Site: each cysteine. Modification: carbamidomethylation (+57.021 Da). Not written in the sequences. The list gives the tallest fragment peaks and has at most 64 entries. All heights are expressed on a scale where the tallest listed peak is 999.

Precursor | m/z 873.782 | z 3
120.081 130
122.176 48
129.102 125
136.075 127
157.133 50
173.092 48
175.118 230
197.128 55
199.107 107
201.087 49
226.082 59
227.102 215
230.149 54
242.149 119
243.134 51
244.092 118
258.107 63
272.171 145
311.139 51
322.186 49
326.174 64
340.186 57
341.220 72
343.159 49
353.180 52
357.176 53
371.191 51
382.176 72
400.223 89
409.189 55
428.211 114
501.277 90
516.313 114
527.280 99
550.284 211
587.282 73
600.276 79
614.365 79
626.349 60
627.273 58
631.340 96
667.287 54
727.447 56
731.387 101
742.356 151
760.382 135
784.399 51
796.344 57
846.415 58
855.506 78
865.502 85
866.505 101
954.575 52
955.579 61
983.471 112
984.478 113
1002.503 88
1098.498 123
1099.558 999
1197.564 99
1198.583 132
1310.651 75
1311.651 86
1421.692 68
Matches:
* ADAGLVVYLFENEVPEIEDEIVR (almost certain, 98%)
PTMs: none | Theoretical neutral mass: 2618.3116 Da | Explained intensity: 56% | Backbone bonds with an ion: 11 of 22 | Residues whose order the peaks leave open: A1-A3, G4-L5, Y8-E13, E16-I17, E20-V22
Assignments:
m/z 1099.558: y9
m/z 175.118: y1
m/z 227.102: internal PE
m/z 550.284: y9++
m/z 760.382: y6
m/z 120.081: Imm-F
m/z 136.075: Imm-Y
m/z 242.149: internal AGL
m/z 244.092: internal EN
m/z 516.313: y4
m/z 428.211: b5
m/z 199.107: internal PE-CO
m/z 527.280: b6
m/z 631.340: y5
m/z 1002.503: y8
m/z 1311.651: y11-NH3 13C
m/z 1310.651: y11-NH3
m/z 341.220: internal AGLV
m/z 1421.692: b13
m/z 258.107: b3
m/z 626.349: b7
m/z 226.082: internal EN-H2O
m/z 340.186: internal PEI
m/z 197.128: internal VP
m/z 357.176: internal DAGL
m/z 243.134: internal EI
m/z 343.159: internal NEV

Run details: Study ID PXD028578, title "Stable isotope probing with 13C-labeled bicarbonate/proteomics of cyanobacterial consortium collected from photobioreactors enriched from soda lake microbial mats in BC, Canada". Sample details: organism: cyanobacterial consortium (Candidatus Phormidium alkaliphilum with heterotrophic bacteria); material: cell pellet; treatment: 13C-bicarbonate (2% 13C); setting: stirred photobioreactor, 16:8 h light:dark. Enzymatic digestion was performed using trypsin. The mass spectrometer used was Q Exactive, with HCD as the fragmentation method.